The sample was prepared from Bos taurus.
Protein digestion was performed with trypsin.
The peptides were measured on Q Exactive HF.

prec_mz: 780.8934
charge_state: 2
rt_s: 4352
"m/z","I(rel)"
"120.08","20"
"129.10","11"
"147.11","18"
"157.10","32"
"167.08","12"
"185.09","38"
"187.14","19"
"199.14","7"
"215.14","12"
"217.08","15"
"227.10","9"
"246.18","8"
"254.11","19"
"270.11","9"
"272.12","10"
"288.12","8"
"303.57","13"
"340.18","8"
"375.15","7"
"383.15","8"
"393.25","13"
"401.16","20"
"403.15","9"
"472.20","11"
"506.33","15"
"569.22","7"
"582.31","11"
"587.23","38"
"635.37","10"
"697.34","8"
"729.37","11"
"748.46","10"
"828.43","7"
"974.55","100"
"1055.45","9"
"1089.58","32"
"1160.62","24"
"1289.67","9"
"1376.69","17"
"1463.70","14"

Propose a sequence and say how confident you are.
PSSEADPEIELFVK
Match probability: 99%
Also possible: nothing close

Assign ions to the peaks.
  120.08 Imm-F
  129.10 y1-H2O
  147.11 y1
  157.10 a2
  167.08 b2-H2O
  185.09 b2
  217.08 internal SE
  227.10 internal PE
  246.18 y2
  254.11 b3-H2O
  270.11 internal SEA-H2O
  272.12 b3
  288.12 internal SEA
  340.18 internal PEI
  375.15 internal SSEA
  383.15 b4-H2O
  393.25 y3
  401.16 b4
  403.15 internal SEAD
  472.20 b5
  506.33 y4
  569.22 b6-H2O
  587.23 b6
  635.37 y5
  748.46 y6
  974.55 y8
  1055.45 b10
  1089.58 y9
  1160.62 y10
  1289.67 y11
  1376.69 y12
  1463.70 y13

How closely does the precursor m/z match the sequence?
The calculated value is m/z 780.8932, and the resulting error is +0.2 ppm.

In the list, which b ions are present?
b2, b3, b4, b5, b6 and b10.